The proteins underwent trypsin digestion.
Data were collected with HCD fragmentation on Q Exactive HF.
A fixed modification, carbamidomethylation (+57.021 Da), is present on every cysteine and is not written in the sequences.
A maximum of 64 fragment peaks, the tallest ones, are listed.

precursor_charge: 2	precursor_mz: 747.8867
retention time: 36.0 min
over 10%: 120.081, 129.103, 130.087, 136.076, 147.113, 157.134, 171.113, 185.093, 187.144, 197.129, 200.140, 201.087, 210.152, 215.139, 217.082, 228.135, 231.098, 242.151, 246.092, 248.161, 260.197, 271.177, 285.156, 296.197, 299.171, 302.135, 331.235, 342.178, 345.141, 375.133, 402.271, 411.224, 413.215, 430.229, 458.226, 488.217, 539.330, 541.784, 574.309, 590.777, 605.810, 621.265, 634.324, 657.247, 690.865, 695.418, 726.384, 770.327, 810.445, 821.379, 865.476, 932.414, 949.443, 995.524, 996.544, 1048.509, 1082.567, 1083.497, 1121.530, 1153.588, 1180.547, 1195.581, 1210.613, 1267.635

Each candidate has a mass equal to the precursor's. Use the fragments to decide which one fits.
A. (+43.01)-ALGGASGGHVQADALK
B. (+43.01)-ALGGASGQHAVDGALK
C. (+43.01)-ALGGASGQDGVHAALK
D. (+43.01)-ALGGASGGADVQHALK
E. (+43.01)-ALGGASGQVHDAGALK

Best fit: C

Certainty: fairly high
Explained peaks: y_1-H2O at 129.103, y_1-NH3 at 130.087, y_1 at 147.113, internal LG at 171.113, a_2 at 200.140, b_2 at 228.135, y_2 at 260.197, b_3 at 285.156, internal LGGA at 299.171, y_3 at 331.235, b_4 at 342.178, y_4 at 402.271, b_5 at 413.215, y_5 at 539.330, y_11²⁺ at 541.784, y_13²⁺ at 605.810, y_14²⁺ at 634.324, y_15²⁺ at 690.865, y_7 at 695.418, y_8 at 810.445, y_10 at 995.524, y_11 at 1082.567, y_12 at 1153.588, y_13 at 1210.613, y_14 at 1267.635